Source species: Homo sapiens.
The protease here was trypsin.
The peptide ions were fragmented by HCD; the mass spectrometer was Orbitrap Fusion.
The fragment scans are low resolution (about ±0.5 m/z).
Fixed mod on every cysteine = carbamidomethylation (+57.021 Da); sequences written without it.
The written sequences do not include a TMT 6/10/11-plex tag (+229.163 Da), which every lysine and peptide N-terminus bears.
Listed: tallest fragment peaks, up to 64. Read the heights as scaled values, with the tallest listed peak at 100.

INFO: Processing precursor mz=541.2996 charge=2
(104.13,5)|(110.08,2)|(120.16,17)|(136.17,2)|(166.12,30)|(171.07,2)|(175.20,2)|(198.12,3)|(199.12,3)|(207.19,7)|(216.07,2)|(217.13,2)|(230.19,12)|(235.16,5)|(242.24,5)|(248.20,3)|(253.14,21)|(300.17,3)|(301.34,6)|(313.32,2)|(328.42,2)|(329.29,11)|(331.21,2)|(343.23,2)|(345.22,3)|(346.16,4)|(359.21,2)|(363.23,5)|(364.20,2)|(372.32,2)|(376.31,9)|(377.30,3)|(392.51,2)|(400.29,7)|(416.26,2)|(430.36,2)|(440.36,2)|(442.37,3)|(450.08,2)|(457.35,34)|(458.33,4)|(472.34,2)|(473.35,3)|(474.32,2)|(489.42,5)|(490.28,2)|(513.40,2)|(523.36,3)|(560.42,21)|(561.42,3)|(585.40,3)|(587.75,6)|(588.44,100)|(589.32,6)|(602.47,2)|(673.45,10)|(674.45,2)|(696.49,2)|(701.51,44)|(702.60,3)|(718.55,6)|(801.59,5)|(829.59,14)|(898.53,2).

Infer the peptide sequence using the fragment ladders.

The neutral mass is 1080.585 Da for the 2+ precursor at m/z 541.2996.

The b series goes from the N-terminus, and its starting value is a proton (1.007):
b1 329.29: +328.28 = V with the terminal +229.16
b2 400.29: +71.00 = A
b3 457.35: +57.06 = G
b4 588.44: +131.09 = M
b5 701.51: +113.07 = L/I
b6 829.59: +128.08 = Q
Subtracting water and the last b ion from MH+: 233.99 = a gap that may be A + Y, or F + S, or H + P, or M(+15.99) + S (this step gives no order)

Result: VAGMLQ[233.99], incomplete where a mass is shown. Mass does not tell L from I, so L stands for either.

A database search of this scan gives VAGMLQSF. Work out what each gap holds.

- SF: calculated 234.100, observed 233.99
The whole peptide comes to 1080.584 Da, against 1080.585 measured.

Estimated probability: 0.99
What each peak is:
104.13	imm M
120.16	imm F
166.12	y_1
235.16	y_2-H2O
253.14	y_2
301.34	a_1
329.29	b_1
363.23	y_3-H2O
372.32	a_2
400.29	b_2
457.35	b_3
458.33	b_3 M+1
560.42	a_4
588.44	b_4
589.32	b_4 M+1
673.45	a_5
701.51	b_5
702.60	b_5 M+1
829.59	b_6
898.53	b_7-H2O